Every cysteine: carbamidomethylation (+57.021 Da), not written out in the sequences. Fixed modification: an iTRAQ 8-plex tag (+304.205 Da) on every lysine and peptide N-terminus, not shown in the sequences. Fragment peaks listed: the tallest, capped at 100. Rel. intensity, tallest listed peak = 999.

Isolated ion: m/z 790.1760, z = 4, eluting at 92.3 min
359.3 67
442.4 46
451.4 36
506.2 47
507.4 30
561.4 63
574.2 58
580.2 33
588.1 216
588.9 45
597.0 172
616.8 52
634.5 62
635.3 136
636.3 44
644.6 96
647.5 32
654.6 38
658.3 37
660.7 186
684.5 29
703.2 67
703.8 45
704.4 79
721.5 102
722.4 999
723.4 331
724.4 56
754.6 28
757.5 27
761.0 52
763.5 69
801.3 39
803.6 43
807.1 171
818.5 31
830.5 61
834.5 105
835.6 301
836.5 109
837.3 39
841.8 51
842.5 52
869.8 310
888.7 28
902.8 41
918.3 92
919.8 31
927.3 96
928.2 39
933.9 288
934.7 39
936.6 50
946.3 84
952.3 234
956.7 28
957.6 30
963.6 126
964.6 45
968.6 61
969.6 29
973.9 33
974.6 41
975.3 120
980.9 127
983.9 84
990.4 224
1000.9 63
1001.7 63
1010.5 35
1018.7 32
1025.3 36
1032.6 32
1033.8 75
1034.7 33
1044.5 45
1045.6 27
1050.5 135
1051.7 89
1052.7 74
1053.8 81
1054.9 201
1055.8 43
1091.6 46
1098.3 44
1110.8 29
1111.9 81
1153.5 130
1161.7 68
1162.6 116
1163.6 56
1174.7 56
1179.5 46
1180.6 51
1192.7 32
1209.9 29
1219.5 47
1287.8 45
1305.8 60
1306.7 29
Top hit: TLDSLEQTIKQLENTISEM(+15.99)SPR (99%)
Modified residues: oxidation on M19
Monoisotopic mass: 3156.6798 Da
Error: -1.5 ppm
Backbone bonds with an ion: 17 of 21
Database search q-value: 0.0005
From protein: Enhancer trap locus 4 (Etl4, A0A8I6GEH8)
Location: 1714-1735
Order not shown by the fragments: T1-D3, S20-R22
Fragment assignments:
722.4 y6
723.4 y6 iso1
869.8 b10++
835.6 y7
933.9 b11++
990.4 b12++
1054.9 b13++
597.0 b8++
635.3 y5
1050.5 y9
963.6 b6
836.5 y7 iso1
834.5 b5
721.5 b4
927.3 y13++
918.3 y21+++ or y13-H2O++
1051.7 y9 iso1
983.9 y14++
1111.9 b14++
359.3 y3
634.5 b3
1305.8 b9
1174.7 b8-H2O
936.6 y8
506.2 y4
1179.5 y10
1091.6 b7
964.6 b6 iso1
1287.8 b9-H2O
636.3 y5 iso1
1192.7 b8
1032.6 y9-H2O
1306.7 b9 iso1

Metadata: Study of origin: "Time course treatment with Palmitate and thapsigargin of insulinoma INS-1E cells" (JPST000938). Species sampled: Rattus rattus. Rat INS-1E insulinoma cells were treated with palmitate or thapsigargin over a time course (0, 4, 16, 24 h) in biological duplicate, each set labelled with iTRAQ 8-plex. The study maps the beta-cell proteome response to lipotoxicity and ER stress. The sample: material: INS-1E insulinoma cells; strain: INS-1E. The protease used was trypsin. The fragmentation method was CID, and the measurements were made on LTQ Orbitrap Velos. Expect fragment mass errors of up to 0.5 m/z.